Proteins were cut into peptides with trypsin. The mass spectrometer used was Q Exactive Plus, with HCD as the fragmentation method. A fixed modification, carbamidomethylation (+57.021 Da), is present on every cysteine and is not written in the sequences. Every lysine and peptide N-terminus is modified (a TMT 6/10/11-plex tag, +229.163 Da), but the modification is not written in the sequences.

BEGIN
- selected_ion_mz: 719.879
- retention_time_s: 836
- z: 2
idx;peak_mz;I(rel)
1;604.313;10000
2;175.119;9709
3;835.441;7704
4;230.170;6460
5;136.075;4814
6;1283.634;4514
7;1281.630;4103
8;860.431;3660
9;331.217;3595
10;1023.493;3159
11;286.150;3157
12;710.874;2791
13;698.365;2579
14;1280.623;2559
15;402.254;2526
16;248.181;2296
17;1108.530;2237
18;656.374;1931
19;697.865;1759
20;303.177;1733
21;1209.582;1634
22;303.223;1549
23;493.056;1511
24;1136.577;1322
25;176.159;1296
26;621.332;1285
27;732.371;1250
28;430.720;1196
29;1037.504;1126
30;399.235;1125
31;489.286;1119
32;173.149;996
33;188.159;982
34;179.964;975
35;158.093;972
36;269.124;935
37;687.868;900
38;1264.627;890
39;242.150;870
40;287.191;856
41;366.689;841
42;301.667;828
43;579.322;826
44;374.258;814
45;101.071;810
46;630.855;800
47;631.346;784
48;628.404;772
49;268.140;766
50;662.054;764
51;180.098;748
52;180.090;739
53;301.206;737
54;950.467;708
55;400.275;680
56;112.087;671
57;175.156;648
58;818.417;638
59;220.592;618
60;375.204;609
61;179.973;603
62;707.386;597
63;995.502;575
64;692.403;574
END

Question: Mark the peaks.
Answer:
101.071	Q immonium
112.087	R-NH3 immonium
136.075	Y immonium
158.093	y1-NH3
175.119	y1
230.170	intact tag
242.150	internal IQ
286.150	y2-NH3
303.177	y2
303.223	a1
331.217	b1
374.258	a2
399.235	y3-NH3
402.254	b2
489.286	b3
579.322	y4
604.313	b4
707.386	y5
710.874	prec-H2O^2
732.371	b5
818.417	y6-NH3
835.441	y6
860.431	b6
950.467	y7
995.502	a7
1023.493	b7
1037.504	y8
1108.530	y9
1136.577	b8
1264.627	b9

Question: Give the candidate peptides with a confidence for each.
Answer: TASDQQYIQR, confident, 99%

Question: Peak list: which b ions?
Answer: b1, b2, b3, b4, b5, b6, b7, b8 and b9.

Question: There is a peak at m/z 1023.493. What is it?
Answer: The signal at m/z 1023.493 is annotated b7: the first 7 residues (TASDQQY), charge 1+.

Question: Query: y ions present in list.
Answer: y1, y2, y4, y5, y6, y7, y8 and y9.

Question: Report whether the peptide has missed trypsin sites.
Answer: None present.